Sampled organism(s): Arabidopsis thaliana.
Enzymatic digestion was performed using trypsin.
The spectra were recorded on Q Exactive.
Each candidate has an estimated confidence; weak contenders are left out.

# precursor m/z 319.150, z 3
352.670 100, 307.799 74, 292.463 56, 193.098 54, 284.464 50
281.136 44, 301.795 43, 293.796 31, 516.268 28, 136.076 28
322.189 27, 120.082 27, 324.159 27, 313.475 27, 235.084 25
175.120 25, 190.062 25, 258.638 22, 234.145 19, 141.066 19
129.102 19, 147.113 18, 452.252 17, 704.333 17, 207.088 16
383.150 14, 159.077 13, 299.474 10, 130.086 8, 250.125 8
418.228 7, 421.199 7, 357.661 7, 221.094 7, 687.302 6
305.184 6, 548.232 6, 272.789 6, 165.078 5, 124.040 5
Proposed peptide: unknown
Observed mass: 954.428 Da